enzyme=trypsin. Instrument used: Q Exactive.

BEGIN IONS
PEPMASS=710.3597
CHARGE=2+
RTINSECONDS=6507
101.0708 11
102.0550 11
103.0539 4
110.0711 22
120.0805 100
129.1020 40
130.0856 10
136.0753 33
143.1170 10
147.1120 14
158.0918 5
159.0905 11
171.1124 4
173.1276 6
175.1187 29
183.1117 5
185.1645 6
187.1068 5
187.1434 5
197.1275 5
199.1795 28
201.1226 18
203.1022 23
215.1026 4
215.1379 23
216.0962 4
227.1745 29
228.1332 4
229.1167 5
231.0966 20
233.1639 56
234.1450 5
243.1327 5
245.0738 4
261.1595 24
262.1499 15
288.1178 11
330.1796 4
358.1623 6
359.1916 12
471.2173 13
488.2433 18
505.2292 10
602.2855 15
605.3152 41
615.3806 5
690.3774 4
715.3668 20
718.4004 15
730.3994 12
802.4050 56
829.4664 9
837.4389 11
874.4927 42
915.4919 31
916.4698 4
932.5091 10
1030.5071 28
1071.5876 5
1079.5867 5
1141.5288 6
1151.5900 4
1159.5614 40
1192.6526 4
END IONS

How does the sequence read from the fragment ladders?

In neutral form, the 2+ precursor at m/z 710.3597 has a mass of 1418.705 Da.

From the C-terminus, the y series, with water plus one proton (19.018) as its origin:
y1 175.1187: +156.1009 = R
y2 262.1499: +87.0312 = S
y4 488.2433: +226.0934 = a gap that could be E + P
y5 602.2855: +114.0422 = N
y6 715.3668: +113.0813 = L/I
y7 802.4050: +87.0382 = S
y8 915.4919: +113.0869 = L/I
y9 1030.5071: +115.0152 = D
y10 1159.5614: +129.0543 = E
Subtracting the last y ion from MH+: 260.15 = a gap that could be F + L/I

b-ion series, N-terminus onward, starting at 1.007 (a proton):
b2 261.1595: +260.1522 = a gap that could be F + L/I
b4 505.2292: +244.0697 = a gap that could be D + E, or M(+15.99) + P

Result: (260.1522 Da)EDLSLN(226.0934 Da)SR, incomplete where a mass is shown. Mass does not tell L from I, so L stands for either.

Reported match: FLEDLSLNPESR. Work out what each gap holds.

260.1522 = FL (calculated 260.152)
226.0934 = PE (calculated 226.095)
The peptide's calculated mass is 1418.704 Da.

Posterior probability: 99%
Fragment ions: E immonium 102.0550 | F immonium 120.0805 | y1-NH3 158.0918 | internal LS-CO 173.1276 | y1 175.1187 | internal LS-H2O 183.1117 | internal LS 201.1226 | internal LE-CO 215.1379 | internal LN 228.1332 | internal DL 229.1167 | a2 233.1639 | internal LE 243.1327 | b2 261.1595 | y2 262.1499 | internal LED 358.1623 | y4-NH3 471.2173 | y4 488.2433 | b4 505.2292 | y5 602.2855 | y6 715.3668 | y7 802.4050 | y8 915.4919 | y9 1030.5071 | b10-NH3 1141.5288 | y10 1159.5614